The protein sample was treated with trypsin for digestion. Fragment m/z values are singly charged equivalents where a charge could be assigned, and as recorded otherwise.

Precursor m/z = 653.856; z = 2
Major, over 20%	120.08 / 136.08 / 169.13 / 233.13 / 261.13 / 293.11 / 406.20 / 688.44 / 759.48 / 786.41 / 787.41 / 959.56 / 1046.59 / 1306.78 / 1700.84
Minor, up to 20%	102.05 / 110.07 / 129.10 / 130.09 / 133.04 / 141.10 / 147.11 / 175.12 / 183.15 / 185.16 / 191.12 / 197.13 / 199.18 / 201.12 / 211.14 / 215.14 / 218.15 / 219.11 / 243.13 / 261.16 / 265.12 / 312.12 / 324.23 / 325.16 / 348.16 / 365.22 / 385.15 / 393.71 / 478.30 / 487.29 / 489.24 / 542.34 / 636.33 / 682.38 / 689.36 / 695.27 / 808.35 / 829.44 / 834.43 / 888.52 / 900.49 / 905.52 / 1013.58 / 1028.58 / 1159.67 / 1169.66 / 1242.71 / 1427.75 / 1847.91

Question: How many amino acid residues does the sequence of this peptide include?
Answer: Its length is 12 residues.

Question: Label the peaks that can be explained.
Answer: 233.13 (a2), 1046.59 (y10), 120.08 (immonium F), 261.13 (b2), 688.44 (y6), 959.56 (y9), 759.48 (y7), 888.52 (y8), 129.10 (y1-H2O), 147.11 (y1), 348.16 (b3), 365.22 (y3), 218.15 (y2), 478.30 (y4), 1159.67 (y11), 197.13 (b2-CH4SO), 130.09 (y1-NH3), 102.05 (immonium E), 183.15 (int(PI-CO)), 191.12 (int(FA-CO)), 211.14 (int(PI)), 1028.58 (y10-H2O), 261.16 (int(LF)), 324.23 (int(PIL)), 219.11 (int(FA)), 201.12 (y2-NH3), 542.34 (int(PILFA))

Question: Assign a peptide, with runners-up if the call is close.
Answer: M[Oxidation]ISAEAPILFAK - 99%

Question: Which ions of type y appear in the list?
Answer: y1, y2, y3, y4, y6, y7, y8, y9, y10 and y11.

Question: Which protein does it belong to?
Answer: Nuclear transcription factor Y subunit C-1-like (LOC104229264, A0A1U7WZX3, Nicotiana sylvestris), residues 113 to 124 (other genes whose proteins hold it: 5).